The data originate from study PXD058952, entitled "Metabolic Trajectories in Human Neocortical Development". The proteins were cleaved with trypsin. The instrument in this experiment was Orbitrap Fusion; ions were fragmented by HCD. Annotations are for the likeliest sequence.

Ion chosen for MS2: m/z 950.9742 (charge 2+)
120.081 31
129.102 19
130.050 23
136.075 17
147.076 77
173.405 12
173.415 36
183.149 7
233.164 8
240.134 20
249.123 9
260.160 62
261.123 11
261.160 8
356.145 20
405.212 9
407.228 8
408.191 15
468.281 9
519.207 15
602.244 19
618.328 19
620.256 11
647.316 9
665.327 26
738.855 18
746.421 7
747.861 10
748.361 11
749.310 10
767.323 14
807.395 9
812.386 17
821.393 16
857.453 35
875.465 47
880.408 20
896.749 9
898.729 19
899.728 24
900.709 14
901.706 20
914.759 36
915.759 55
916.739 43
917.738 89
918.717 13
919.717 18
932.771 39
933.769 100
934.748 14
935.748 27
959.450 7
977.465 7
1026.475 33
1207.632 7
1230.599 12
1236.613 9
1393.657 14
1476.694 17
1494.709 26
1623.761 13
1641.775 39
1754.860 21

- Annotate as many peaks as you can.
  147.076 = y(1), 260.160 = y(2), 407.228 = y(3), 1026.475 = y(8), 1236.613 = y(10), 665.327 = b(5), 875.465 = b(7), 1230.599 = b(10), 1393.657 = b(11), 1494.709 = b(12), 747.861 = b(12)++, 1641.775 = b(13), 821.393 = b(13)++, 1754.860 = b(14), 130.050 = y(1)-NH3, 240.134 = b(2)-H2O, 647.316 = b(5)-H2O, 857.453 = b(7)-H2O, 1476.694 = b(12)-H2O, 738.855 = b(12)-H2O++, 1623.761 = b(13)-H2O, 812.386 = b(13)-H2O++, 233.164 = internal FI-CO, 249.123 = internal TF, 261.123 = internal PY, 261.160 = internal FI, 356.145 = internal PEE, 408.191 = internal PYF, 519.207 = internal PEEY, 618.328 = internal PYFPI, 620.256 = internal PEEYT, 767.323 = internal PEEYTF, 120.081 = immonium F, 136.075 = immonium Y, 748.361 = b(12)++ iso1

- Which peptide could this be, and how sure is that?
  EKPYFPIPEEYTFIQ
Confidence in the match: 99%

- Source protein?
  Heterogeneous nuclear ribonucleoprotein U (HNRNPU, Q00839), residues 463 to 477.

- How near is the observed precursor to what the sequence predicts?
  theoretical_mz=950.9720; error=+2.3 ppm.